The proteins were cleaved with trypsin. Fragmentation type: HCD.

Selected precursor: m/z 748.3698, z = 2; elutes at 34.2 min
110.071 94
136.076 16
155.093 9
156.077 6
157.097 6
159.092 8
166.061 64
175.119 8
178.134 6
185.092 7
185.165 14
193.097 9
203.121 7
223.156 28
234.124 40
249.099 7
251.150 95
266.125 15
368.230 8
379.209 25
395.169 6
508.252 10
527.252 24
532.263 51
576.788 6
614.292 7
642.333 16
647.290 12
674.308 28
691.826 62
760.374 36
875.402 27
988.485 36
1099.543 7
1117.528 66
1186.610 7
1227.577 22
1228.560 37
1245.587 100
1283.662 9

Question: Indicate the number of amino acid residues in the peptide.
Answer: 12 residues in total.

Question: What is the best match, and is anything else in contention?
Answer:
1) IHQELDLDWNGR, probability 99%

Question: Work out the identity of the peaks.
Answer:
1245.587  y10
251.150  b2
110.071  Imm-H
1117.528  y9
691.826  y11^2+
532.263  y4
1228.560  y10-NH3
988.485  y8
760.374  y6
223.156  a2
875.402  y7
379.209  b3
1227.577  y10-H2O
266.125  int(HQ)
647.290  y5
508.252  b4
175.119  y1
159.092  Imm-W
614.292  y10-H2O^2+
395.169  int(HQE)

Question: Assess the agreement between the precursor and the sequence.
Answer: By calculation the m/z is 748.3680, which means an error of +2.3 ppm.